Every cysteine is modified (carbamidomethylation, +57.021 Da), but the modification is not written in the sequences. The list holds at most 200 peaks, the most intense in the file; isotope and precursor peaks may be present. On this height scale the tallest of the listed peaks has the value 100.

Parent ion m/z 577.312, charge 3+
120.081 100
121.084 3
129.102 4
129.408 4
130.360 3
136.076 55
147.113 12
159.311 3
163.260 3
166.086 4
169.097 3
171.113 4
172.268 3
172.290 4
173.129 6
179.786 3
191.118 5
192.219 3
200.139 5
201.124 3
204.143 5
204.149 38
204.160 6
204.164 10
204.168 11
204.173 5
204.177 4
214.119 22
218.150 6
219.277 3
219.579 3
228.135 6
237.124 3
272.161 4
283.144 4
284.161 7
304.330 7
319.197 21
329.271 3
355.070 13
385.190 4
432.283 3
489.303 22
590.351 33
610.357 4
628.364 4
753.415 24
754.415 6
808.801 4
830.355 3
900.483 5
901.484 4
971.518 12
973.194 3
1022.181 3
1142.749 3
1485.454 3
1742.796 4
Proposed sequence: VNITSIMAFYTGITAK (near certain, 99%)
Annotation:
y1: 147.113
y2: 218.150
y3: 319.197
y4: 432.283
y5: 489.303
y6: 590.351
y7: 753.415
y8: 900.483
y9: 971.518
b2: 214.119
b6: 628.364
y1-H2O: 129.102
y2-H2O: 200.139
y2-NH3: 201.124
b6-H2O: 610.357
int(GI): 171.113
int(NI): 228.135
int(TGI): 272.161
immonium F: 120.081
immonium Y: 136.076
immonium F 13C: 121.084
y7 13C: 754.415
y8 13C: 901.484

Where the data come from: Digestion was done with trypsin. The instrument was Q Exactive.